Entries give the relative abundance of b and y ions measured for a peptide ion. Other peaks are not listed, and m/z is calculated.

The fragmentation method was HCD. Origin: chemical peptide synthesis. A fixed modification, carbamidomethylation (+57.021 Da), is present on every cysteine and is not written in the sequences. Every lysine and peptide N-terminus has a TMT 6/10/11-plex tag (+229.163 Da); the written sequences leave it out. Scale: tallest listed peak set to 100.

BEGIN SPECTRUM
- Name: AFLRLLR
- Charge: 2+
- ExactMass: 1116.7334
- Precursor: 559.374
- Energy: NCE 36
mass|RA [%]|Annotation
175.119|100|y1
288.203|9|y2
301.207|21|b1
359.234|27|b4 2+
401.287|15|y3
409.274|4|y6 2+
415.776|8|b5 2+
448.276|22|b2
472.318|20|b6 2+
557.388|4|y4
561.360|16|b3
670.472|5|y5
717.461|13|b4
817.541|10|y6
830.545|12|b5
END SPECTRUM

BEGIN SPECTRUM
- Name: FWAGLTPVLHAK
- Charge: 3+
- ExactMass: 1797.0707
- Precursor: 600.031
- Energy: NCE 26
mass|RA [%]|Annotation
292.690|74|y3 2+
349.232|35|y4 2+
376.276|39|y1
377.239|6|b1
497.816|13|y7 2+
563.318|3|b2
582.869|3|y9 2+
584.372|100|y3
618.387|7|y10 2+
634.355|5|b3
676.390|49|b10 2+
691.377|12|b4
697.456|25|y4
711.427|9|y11 2+
711.908|25|b11 2+
804.461|25|b5
893.577|22|y6
905.508|78|b6
1101.629|32|b8
1214.714|31|b9
END SPECTRUM

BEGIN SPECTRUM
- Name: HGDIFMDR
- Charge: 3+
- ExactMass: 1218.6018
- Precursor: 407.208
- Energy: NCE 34
mass|RA [%]|Annotation
175.119|36|y1
184.118|32|b1 2+
212.629|8|b2 2+
270.142|67|b3 2+
284.631|2|y4 2+
290.146|13|y2
326.684|2|b4 2+
367.229|11|b1
421.186|48|y3
424.251|8|b2
539.278|100|b3
568.255|55|y4
652.362|12|b4
681.339|7|y5
796.366|1|y6
853.387|1|y7
END SPECTRUM

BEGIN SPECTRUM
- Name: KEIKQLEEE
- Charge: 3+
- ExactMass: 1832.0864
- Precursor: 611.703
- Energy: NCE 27
mass|RA [%]|Annotation
148.060|42|y1
277.103|16|y2
294.218|37|b1 2+
358.739|100|b2 2+
415.281|68|b3 2+
593.910|95|b4 2+
657.939|58|b5 2+
714.481|42|b6 2+
779.003|58|b7 2+
843.524|21|b8 2+
1004.546|26|y6
1117.630|16|y7
1246.673|11|y8
END SPECTRUM

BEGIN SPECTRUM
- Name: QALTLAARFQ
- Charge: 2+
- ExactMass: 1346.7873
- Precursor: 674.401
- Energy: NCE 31
mass|RA [%]|Annotation
147.076|18|y1
294.145|35|y2
358.229|91|b1
429.266|53|b2
450.246|6|y3
521.283|10|y4
527.832|100|b8 2+
542.350|38|b3
592.320|21|y5
601.366|42|b9 2+
643.398|35|b4
705.404|20|y6
756.482|26|b5
806.452|35|y7
827.519|24|b6
898.556|16|b7
919.536|27|y8
990.573|48|y9
END SPECTRUM

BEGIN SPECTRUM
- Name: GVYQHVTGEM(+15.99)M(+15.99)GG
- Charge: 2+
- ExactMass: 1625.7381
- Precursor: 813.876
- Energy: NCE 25
mass|RA [%]|Annotation
280.096|22|y3
386.260|12|b2
427.132|42|y4
457.258|9|b6 2+
507.782|9|b7 2+
536.293|6|b8 2+
549.323|13|b3
556.174|3|y5
600.814|41|b9 2+
613.196|28|y6
674.332|78|b10 2+
677.382|35|b4
714.243|70|y7
747.850|80|b11 2+
776.360|42|b12 2+
913.509|100|b6
950.371|17|y9
1014.557|55|b7
1071.578|5|b8
1200.621|30|b9
1241.493|4|y11
1347.656|7|b10
END SPECTRUM

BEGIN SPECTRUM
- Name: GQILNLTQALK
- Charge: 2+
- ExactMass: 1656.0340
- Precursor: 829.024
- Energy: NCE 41
mass|RA [%]|Annotation
287.192|28|b1
376.276|62|y1
415.250|100|b2
489.360|29|y2
528.334|60|b3
560.397|26|y3
641.418|36|b4
688.456|14|y4
755.461|53|b5
789.503|18|y5
868.545|19|b6
902.587|8|y6
969.593|10|b7
1016.630|9|y7
1097.652|9|b8
1129.714|7|y8
1168.689|7|b9
1242.798|2|y9
1281.773|3|b10
END SPECTRUM

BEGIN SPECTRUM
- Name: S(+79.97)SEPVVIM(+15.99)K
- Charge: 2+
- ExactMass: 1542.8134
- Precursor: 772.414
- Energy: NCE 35
mass|RA [%]|Annotation
376.276|79|y1
397.169|55|b1
466.296|7|y6 2+
484.201|8|b2
523.311|25|y2
613.243|100|b3
636.395|27|y3
735.464|20|y4
809.364|24|b5
908.433|32|b6
931.585|47|y6
1021.517|16|b7
1060.627|5|y7
1147.659|9|y8
END SPECTRUM

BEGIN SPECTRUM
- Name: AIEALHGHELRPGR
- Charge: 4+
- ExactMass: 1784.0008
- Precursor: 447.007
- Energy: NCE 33
mass|RA [%]|Annotation
175.119|5|y1
299.693|51|y5 2+
301.207|6|b1
307.839|1|y8 3+
329.193|13|y3
353.525|52|y9 3+
364.214|2|y6 2+
391.220|4|y10 3+
414.291|15|b2
414.899|5|y11 3+
432.744|18|y7 2+
434.245|1|b10 3+
461.254|100|y8 2+
486.279|2|b11 3+
495.608|1|y13 3+
529.784|71|y9 2+
543.334|39|b3
586.326|7|y10 2+
594.322|11|b9 2+
598.378|2|y5
614.371|58|b4
621.844|6|y11 2+
686.366|4|y12 2+
727.455|29|b5
742.908|1|y13 2+
864.480|1|y7
921.536|2|b7
END SPECTRUM

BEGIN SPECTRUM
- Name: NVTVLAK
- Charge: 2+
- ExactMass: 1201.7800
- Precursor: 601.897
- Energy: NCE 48
mass|RA [%]|Annotation
344.213|100|b1
376.276|34|y1
443.282|38|b2
447.313|32|y2
544.329|57|b3
560.397|22|y3
643.398|23|b4
659.465|6|y4
756.482|9|b5
760.513|6|y5
827.519|2|b6
859.581|2|y6
END SPECTRUM